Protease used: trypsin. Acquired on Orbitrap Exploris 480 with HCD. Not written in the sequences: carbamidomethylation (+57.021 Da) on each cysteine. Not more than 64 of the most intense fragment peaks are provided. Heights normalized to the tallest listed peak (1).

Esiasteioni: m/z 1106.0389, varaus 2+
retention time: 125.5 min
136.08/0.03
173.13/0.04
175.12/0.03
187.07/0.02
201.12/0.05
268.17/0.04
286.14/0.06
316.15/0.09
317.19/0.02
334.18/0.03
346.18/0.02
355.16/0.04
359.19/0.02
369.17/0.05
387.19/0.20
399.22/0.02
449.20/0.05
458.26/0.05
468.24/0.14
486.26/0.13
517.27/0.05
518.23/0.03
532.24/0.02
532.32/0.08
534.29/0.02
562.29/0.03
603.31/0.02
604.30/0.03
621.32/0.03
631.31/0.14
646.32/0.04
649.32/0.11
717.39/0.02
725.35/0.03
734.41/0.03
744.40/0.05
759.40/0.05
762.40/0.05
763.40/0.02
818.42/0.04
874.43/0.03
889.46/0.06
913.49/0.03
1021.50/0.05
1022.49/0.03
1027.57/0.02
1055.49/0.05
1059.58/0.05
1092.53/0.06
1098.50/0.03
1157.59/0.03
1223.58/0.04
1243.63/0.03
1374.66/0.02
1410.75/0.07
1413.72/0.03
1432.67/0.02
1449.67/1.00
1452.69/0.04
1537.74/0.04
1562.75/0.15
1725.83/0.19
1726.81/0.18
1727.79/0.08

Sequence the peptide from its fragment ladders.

Since the precursor at m/z 1106.0389 has charge 2+, its neutral mass is 2210.063 Da.

The y ladder begins at 19.018 (water plus a proton) and is read from the C-terminus:
y1 175.12: +156.10 = R
y3 317.19: +142.07 = a mass that would fit A + A
y5 517.27: +200.08 = a gap that could be A + E
y6 646.32: +129.05 = E
y7 759.40: +113.08 = L/I
y8 874.43: +115.03 = D
y9 1021.50: +147.07 = F
y10 1092.53: +71.03 = A
y11 1223.58: +131.05 = M
y13 1449.67: +226.09 = a gap that could be E + P
y14 1562.75: +113.08 = L/I
Final y -> MH+: 648.32 = residues not identified by this step

b ions read from the N-terminal end; the starting point is a proton (1.007):
b2 201.12: +200.11 = a gap that could be L/I + S, or T + V
b3 316.15: +115.03 = D
b4 387.19: +71.04 = A
b5 486.26: +99.07 = V
b6 649.32: +163.06 = Y
b7 762.40: +113.08 = L/I

So far the sequence reads <gap 200.11>DAVYL<gap 226.09>MAFDLE<gap 200.08><gap 142.07>R, with masses in place of the unread parts. Any L could be I.

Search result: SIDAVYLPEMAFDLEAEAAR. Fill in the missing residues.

SI weighs 200.116, for the gap of 200.11.
PE weighs 226.095, for the gap of 226.09.
AE weighs 200.080, for the gap of 200.08.
AA weighs 142.074, for the gap of 142.07.
The peptide's calculated mass is 2210.057 Da.

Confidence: 99%
Interpreted peaks:
- 136.08: imm(Y)
- 173.13: a2+
- 175.12: y1+
- 187.07: internal DA
- 201.12: b2+
- 286.14: internal DAV
- 316.15: b3+
- 317.19: y3+
- 334.18: internal AVY
- 359.19: a4+
- 369.17: b4-H2O+
- 387.19: b4+
- 399.22: internal IDAV
- 449.20: internal DAVY
- 458.26: a5+
- 468.24: b5-H2O+
- 486.26: b5+
- 517.27: y5+
- 621.32: a6+
- 631.31: b6-H2O+
- 646.32: y6+
- 649.32: b6+
- 725.35: y13++
- 734.41: a7+
- 744.40: b7-H2O+
- 759.40: y7+
- 762.40: b7+
- 874.43: y8+
- 1021.50: y9+
- 1092.53: y10+
- 1223.58: y11+
- 1449.67: y13+
- 1452.69: b13+
- 1562.75: y14+
- 1725.83: y15+